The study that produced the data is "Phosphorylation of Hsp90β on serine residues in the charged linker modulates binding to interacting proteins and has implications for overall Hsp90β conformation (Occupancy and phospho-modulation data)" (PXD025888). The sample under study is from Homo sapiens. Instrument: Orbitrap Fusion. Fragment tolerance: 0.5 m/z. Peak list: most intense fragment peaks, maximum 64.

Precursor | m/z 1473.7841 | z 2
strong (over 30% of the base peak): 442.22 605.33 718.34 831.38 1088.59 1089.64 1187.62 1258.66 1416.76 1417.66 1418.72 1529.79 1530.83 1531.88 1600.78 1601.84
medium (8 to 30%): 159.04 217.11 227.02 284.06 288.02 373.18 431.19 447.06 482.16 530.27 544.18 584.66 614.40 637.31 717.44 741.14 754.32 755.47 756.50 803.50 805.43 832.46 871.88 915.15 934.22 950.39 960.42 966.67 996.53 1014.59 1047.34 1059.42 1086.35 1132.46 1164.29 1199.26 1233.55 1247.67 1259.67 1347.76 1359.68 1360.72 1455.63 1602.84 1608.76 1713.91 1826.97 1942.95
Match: SEAVGMSNQTDLLALGTAVGSILLYSTVK[Label:13C(6)15N(2)]
Confidence: 99%
Modified residues: a heavy SILAC label on K29
Monoisotopic mass: 2945.5511 Da
Intensity explained: 47%
Protein: WD repeat-containing protein 43 (WDR43, Q15061)
Protein positions: 85-113
Peak labels: 217.11 is b(2); 288.02 is b(3); 442.22 is y(4); 605.33 is y(5); 718.34 is y(6); 831.38 is y(7); 832.46 is y(7) iso1; 1014.59 is y(9)-NH3; 1086.35 is y(21)^2; 1088.59 is y(10); 1089.64 is y(10) iso1; 1187.62 is y(11); 1233.55 is b(12); 1258.66 is y(12); 1259.67 is y(12) iso1; 1359.68 is y(13); 1360.72 is y(13) iso1; 1416.76 is y(14); 1529.79 is y(15); 1530.83 is y(15) iso1; 1600.78 is y(16); 1713.91 is y(17); 1826.97 is y(18)